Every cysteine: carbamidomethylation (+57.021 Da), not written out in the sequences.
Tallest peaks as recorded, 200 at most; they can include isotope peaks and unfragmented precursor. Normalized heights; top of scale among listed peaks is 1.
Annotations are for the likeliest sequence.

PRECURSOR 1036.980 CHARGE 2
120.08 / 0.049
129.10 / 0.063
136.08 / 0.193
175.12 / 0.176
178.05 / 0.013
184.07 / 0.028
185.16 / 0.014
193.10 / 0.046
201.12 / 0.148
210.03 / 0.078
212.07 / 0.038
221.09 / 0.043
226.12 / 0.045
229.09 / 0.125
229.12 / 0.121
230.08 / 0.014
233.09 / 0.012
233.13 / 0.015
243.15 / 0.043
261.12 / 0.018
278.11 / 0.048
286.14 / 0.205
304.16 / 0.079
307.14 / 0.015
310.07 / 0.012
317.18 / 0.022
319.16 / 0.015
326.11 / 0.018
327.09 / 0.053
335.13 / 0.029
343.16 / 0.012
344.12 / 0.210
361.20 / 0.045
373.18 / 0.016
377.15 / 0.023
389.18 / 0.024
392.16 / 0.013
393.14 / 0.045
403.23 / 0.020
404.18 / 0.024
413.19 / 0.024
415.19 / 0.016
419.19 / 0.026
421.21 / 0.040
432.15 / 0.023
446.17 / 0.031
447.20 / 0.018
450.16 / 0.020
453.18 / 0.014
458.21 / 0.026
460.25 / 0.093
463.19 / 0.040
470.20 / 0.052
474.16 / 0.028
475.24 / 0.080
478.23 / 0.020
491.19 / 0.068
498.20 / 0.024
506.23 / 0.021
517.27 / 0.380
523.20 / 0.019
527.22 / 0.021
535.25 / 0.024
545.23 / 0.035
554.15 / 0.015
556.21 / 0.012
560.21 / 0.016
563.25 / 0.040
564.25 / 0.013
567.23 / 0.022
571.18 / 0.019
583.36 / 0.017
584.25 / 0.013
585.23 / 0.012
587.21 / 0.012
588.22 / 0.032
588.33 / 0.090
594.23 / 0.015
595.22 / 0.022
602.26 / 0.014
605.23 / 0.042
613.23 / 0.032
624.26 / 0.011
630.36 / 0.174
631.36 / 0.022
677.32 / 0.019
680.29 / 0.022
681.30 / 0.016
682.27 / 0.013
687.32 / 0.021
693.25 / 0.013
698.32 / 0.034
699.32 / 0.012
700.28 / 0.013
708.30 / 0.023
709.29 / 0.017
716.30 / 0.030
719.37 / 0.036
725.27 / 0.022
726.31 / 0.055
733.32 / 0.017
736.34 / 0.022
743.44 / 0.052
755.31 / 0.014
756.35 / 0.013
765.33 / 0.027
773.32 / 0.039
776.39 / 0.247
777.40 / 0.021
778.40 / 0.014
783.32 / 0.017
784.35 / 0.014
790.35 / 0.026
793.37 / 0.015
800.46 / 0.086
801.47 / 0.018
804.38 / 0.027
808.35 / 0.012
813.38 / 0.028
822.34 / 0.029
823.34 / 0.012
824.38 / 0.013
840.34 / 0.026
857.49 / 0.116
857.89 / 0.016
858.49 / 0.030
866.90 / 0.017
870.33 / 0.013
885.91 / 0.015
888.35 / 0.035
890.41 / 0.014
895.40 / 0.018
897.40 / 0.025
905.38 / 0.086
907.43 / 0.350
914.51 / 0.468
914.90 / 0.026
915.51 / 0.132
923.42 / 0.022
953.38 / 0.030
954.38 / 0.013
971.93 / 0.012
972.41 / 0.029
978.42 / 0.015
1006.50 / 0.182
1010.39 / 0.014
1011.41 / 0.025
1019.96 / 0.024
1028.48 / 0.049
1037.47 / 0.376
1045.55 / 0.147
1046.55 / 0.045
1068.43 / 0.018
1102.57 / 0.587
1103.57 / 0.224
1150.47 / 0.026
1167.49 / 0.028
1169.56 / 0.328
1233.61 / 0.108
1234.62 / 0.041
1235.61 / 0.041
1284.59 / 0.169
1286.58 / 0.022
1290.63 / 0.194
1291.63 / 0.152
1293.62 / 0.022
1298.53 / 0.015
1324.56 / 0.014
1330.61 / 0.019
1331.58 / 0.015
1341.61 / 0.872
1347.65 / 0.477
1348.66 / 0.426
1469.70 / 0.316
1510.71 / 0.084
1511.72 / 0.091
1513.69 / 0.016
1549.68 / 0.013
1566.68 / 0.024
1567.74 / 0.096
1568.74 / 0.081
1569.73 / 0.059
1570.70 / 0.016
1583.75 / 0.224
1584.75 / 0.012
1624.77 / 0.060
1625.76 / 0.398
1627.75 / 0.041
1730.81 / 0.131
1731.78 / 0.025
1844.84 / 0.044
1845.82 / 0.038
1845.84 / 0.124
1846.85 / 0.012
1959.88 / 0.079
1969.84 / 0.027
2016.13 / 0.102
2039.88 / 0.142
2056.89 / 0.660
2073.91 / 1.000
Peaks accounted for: 1341.61 = y11; 907.43 = y7; 1169.56 = y9; 1469.70 = y12; 776.39 = y6; 1583.75 = y13; 136.08 = immonium Y; 1006.50 = y8; 175.12 = y1; 1284.59 = y10; 1730.81 = y14; 229.09 = b2; 588.33 = y4; 475.24 = y3; 120.08 = immonium F; 361.20 = y2; 1844.84 = y15; 212.07 = b2-NH3; 719.37 = y5; 458.21 = y3-NH3; 326.11 = b3-NH3; 415.19 = int. NKGD; 890.41 = y7-NH3; 1584.75 = y13 M+1
Sequence: NNNFNKGDYVMGMLNWR (prob. 0.99)
Molecular formula: C90H133N27O26S2; Share of listed intensity explained: 25%; Bonds covered: 15 of 16; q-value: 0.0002; Protein: Oxidoreductase, zincbinding dehydrogenase superfamily protein (ACA1_315630, L8GYF9); Residues: 88-104; Species: Acanthamoeba castellanii

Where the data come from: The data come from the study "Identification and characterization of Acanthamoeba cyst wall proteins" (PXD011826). The biological source of the sample is Acanthamoeba castellanii str. Neff. Digestion: trypsin.